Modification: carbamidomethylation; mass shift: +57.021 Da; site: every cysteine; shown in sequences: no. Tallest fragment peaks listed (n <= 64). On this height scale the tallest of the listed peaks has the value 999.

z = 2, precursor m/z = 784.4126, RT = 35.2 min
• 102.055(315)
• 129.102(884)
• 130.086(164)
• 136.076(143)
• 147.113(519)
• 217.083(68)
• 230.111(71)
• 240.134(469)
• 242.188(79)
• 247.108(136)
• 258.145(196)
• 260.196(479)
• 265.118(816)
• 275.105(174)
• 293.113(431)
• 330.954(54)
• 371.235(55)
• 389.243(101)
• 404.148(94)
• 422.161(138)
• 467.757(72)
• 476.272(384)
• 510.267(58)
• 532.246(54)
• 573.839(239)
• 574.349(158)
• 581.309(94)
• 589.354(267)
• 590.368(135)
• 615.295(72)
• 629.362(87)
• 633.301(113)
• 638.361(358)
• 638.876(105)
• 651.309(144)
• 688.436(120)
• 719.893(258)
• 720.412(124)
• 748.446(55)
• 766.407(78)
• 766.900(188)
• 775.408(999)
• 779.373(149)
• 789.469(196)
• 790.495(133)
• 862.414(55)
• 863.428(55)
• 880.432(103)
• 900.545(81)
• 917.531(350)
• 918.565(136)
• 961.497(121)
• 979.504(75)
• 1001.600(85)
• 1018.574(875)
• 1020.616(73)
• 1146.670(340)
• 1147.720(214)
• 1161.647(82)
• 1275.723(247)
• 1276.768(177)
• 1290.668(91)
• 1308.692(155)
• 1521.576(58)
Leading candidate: EYEKTQTVLSELK 99%
PTMs: none | Chemical formula: C69H114N16O25 | Error: -2.2 ppm | Backbone bonds with an ion: 11 of 12 | Protein's organism: Homo sapiens | Order not shown by the fragments: T7-V8
Fragment assignments: 102.055 a1; 129.102 y1-H2O; 130.086 y1-NH3; 136.076 imm. Y; 147.113 y1; 217.083 internal SE; 230.111 internal TQ; 240.134 internal EK-H2O; 242.188 y2-H2O; 258.145 internal EK; 260.196 y2; 265.118 a2; 275.105 b2-H2O; 293.113 b2; 389.243 y3; 404.148 b3-H2O; 422.161 b3; 476.272 y4; 532.246 b4-H2O; 573.839 y10++; 589.354 y5; 629.362 y11-H2O++; 638.361 y11++; 719.893 y12++; 775.408 precursor-H2O++; 789.469 y7; 917.531 y8; 1018.574 y9; 1146.670 y10; 1275.723 y11

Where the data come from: Source organism: Homo sapiens. Proteins were subjected to digestion with trypsin. The spectra were recorded with HCD fragmentation.